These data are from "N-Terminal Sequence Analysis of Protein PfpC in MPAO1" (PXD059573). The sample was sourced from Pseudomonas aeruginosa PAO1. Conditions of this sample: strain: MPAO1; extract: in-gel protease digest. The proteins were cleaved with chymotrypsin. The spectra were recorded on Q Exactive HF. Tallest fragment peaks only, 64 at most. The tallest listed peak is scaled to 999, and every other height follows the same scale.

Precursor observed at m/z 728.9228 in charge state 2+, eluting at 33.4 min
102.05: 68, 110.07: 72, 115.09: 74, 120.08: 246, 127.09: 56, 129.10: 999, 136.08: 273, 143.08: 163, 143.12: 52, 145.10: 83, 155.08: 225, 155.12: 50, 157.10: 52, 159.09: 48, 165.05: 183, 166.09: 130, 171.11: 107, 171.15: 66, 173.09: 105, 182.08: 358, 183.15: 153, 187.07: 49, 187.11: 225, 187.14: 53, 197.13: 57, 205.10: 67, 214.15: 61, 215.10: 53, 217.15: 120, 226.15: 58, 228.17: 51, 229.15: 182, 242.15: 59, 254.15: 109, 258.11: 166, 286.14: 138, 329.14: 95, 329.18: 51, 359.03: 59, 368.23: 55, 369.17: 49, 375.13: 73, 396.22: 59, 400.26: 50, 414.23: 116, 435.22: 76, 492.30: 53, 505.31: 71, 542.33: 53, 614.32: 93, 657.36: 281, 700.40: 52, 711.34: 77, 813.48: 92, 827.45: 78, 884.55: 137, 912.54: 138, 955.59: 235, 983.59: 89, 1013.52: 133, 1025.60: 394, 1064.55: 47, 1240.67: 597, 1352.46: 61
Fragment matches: 217.15 (y2 +VV) | 228.17 (b2 +KV) | 414.23 (b4 +AD) | 813.48 (b8) | 912.54 (b9 +V) | 983.59 (b10 +A) | 492.30 (b10²⁺) | 1240.67 (b13 +AAD) | 1025.60 (y11-H2O) | 396.22 (b4-H2O) | 884.55 (a9) | 955.59 (a10) | 242.15 (int(AVA)) | 258.11 (int(AAD)) | 286.14 (int(VAD)) | 329.14 (int(AAAD))
Ranked matches:
1) KVADVKTAVAAADVV | good
Mods: none
Theoretical neutral mass: 1455.8297 Da
Error: +0.9 ppm
Bond coverage: 6 of 14
Species: Pseudomonas aeruginosa
Specificity: one end was not made by the enzyme